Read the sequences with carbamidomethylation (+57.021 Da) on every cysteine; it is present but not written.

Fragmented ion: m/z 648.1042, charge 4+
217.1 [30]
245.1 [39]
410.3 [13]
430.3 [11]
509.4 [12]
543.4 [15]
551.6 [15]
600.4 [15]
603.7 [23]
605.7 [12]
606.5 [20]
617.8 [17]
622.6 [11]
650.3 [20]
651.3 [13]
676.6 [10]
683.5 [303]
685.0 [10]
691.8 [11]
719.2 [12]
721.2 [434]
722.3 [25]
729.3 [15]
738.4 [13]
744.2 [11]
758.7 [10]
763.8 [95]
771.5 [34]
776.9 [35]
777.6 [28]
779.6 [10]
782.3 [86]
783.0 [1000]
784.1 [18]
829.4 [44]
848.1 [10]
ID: DEGQLVPREEMVSVLKKLLKYD
Match probability: 99%
PTMs: none
Calculated mass: 2588.3884 Da
Matched intensity: 41%
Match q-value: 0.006
Taxon: Schizosaccharomyces pombe
Observed mass: 2588.388 Da
Fragment ions: {"217.1": "a2", "245.1": "b2", "603.7": "y10++", "683.5": "b12-H2O++ or y17+++", "721.2": "y18+++", "763.8": "y19+++", "782.3": "y20+++"}

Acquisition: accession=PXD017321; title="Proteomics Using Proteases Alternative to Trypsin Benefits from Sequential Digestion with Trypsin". Organism: Schizosaccharomyces pombe OY26. Recorded for this sample: strain: oy26; material: whole cell lysate; extract: in-gel digest with AspN. The proteins were cleaved with Asp-N. Spectra were recorded on LTQ Orbitrap Elite using CID fragmentation. Fragment masses are of low resolution, good to about 0.5 m/z.